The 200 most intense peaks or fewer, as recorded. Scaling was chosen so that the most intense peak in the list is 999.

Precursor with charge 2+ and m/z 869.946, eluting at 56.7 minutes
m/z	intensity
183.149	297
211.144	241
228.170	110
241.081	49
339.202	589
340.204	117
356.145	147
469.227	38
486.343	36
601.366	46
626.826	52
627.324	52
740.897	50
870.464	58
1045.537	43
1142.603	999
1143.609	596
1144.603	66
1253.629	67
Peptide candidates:
  [Acetyl]-SEPIQPSELDDLVVR: 99%
Mods: acetylation on the N-terminus; Molecular formula: C75H123N19O28; Calculated monoisotopic mass: 1737.8785 Da; Share of listed intensity explained: 94%; Backbone bonds with an ion: 6 of 14; From protein: Molybdenum ABC transporter ATPase (RAM_08190, A0A9R0NT07); Position in protein: 2-16; Protein's organism: Amycolatopsis mediterranei; Precursor neutral mass: 1737.877 Da; Stretches of unproven order: S1-E2, P6-D10, L12-R15
Interpreted peaks:
486.343 → y4
601.366 → y5
1142.603 → y10
740.897 → y13++
356.145 → b3
469.227 → b4
1253.629 → y11-NH3
626.826 → y11-H2O++
627.324 → y11-NH3++
241.081 → b2-H2O
183.149 → internal PI-CO
211.144 → internal PI
339.202 → internal PIQ
340.204 → internal PIQ isotope
1143.609 → y10 isotope
1144.603 → y10 2nd isotope

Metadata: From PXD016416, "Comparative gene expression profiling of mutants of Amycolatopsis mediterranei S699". The sample is from Amycolatopsis mediterranei S699. Sample details: material: cells. The enzyme used for digestion was trypsin. MS instrument: Q Exactive.